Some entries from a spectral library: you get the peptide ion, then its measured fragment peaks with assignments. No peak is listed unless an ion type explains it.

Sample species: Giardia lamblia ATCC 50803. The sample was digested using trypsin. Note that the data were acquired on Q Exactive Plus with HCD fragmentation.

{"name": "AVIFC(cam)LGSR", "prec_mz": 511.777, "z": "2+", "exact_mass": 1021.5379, "msms": [[72.081, 28, "immonium V"], [86.097, 100, "immonium L/I"], [112.087, 2, "immonium R-NH3"], [120.081, 21, "immonium F"], [133.043, 3, "immonium C(cam)"], [143.118, 44, "a2"], [171.113, 35, "b2"], [175.119, 7, "y1"], [185.164, 3, "internal VI-CO"], [213.160, 2, "internal VI"], [233.165, 14, "internal IF-CO"], [261.159, 6, "internal IF"], [284.197, 8, "b3"], [296.647, 2, "y5++"], [308.106, 2, "internal FC(cam)"], [319.172, 11, "y3"], [370.181, 2, "y6++"], [421.189, 3, "internal IFC(cam)"], [432.257, 12, "y4"], [592.287, 29, "y5"], [739.356, 45, "y6"], [852.440, 27, "y7"]]}
How sure: 0.99

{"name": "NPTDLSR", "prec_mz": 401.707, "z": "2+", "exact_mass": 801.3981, "msms": [[60.045, 6, "immonium S"], [70.066, 52, "immonium P"], [74.061, 14, "immonium T"], [86.097, 100, "immonium L/I"], [87.056, 7, "a1"], [88.040, 4, "immonium D"], [112.087, 3, "immonium R-NH3"], [158.092, 4, "y1-NH3"], [171.113, 5, "internal PT-CO"], [173.128, 4, "internal LS-CO"], [175.119, 23, "y1"], [183.113, 3, "internal LS-H2O"], [184.108, 3, "a2"], [195.076, 5, "b2-NH3"], [199.107, 3, "internal PT"], [201.123, 5, "internal LS"], [212.103, 5, "b2"], [262.151, 19, "y2"], [314.134, 2, "internal PTD"], [344.685, 15, "y6++"], [375.234, 10, "y3"], [490.262, 9, "y4"], [573.298, 2, "y5-H2O"], [591.311, 9, "y5"], [688.368, 1, "y6"]]}
How sure: 0.99

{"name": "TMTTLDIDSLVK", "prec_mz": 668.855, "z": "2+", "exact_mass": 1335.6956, "msms": [[104.053, 18, "immonium M"], [129.102, 42, "y1-H2O"], [130.086, 17, "y1-NH3"], [147.113, 33, "y1"], [205.100, 100, "a2"], [229.155, 13, "y2-NH3"], [233.095, 51, "b2"], [246.181, 9, "y2"], [316.132, 8, "b3-H2O"], [330.164, 7, "internal TLD"], [334.142, 13, "b3"], [417.180, 7, "b4-H2O"], [446.297, 13, "y4"], [561.326, 14, "y5"], [609.323, 7, "y11-H2O++"], [659.851, 7, "precursor-H2O++"], [674.411, 13, "y6"], [789.436, 41, "y7"], [902.523, 24, "y8"], [1003.572, 26, "y9"], [1104.613, 48, "y10"]]}
How sure: 0.99

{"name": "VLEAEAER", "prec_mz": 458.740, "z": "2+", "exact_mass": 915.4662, "msms": [[72.081, 49, "immonium V"], [84.045, 3, "immonium E-H2O"], [86.097, 100, "immonium L/I"], [102.055, 5, "immonium E"], [175.119, 12, "y1"], [185.165, 59, "a2"], [213.160, 26, "b2"], [304.159, 1, "y2"], [358.172, 1, "y3-NH3"], [375.198, 8, "y3"], [504.242, 5, "y4"], [575.279, 21, "y5"], [686.309, 5, "y6-H2O"], [704.320, 45, "y6"], [817.405, 6, "y7"]]}
How sure: 0.99

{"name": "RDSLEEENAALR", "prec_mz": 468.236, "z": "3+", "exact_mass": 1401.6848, "msms": [[102.055, 100, "immonium E"], [158.092, 11, "y1-NH3"], [175.120, 77, "y1"], [288.203, 28, "y2"], [359.168, 25, "b3"], [359.239, 37, "y3"], [430.278, 27, "y4"], [444.256, 13, "a4"], [472.251, 49, "b4"], [527.293, 10, "y5-NH3"], [544.321, 44, "y5"], [601.293, 54, "b5"], [655.350, 9, "y6-H2O"], [656.345, 10, "y6-NH3"], [673.364, 21, "y6"], [730.339, 30, "b6"], [802.404, 11, "y7"], [859.379, 14, "b7"]]}
How sure: 0.99

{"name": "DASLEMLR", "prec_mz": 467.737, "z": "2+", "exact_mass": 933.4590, "msms": [[84.045, 4, "immonium E-H2O"], [86.097, 100, "immonium L/I"], [88.040, 7, "a1"], [102.055, 7, "immonium E"], [104.053, 2, "immonium M"], [112.087, 2, "immonium R-NH3"], [158.092, 2, "y1-NH3"], [159.076, 35, "a2"], [173.128, 15, "internal SL-CO"], [175.119, 13, "y1"], [183.113, 2, "internal SL-H2O"], [187.071, 21, "b2"], [201.123, 10, "internal SL"], [245.129, 2, "internal ML"], [256.092, 7, "b3-H2O"], [271.176, 2, "y2-NH3"], [274.102, 7, "b3"], [288.203, 3, "y2"], [330.167, 2, "internal SLE"], [365.701, 1, "y6-H2O++"], [369.177, 1, "b4-H2O"], [419.243, 10, "y3"], [530.275, 2, "y4-H2O"], [548.286, 22, "y4"], [661.370, 10, "y5"], [748.402, 20, "y6"]]}
How sure: 0.99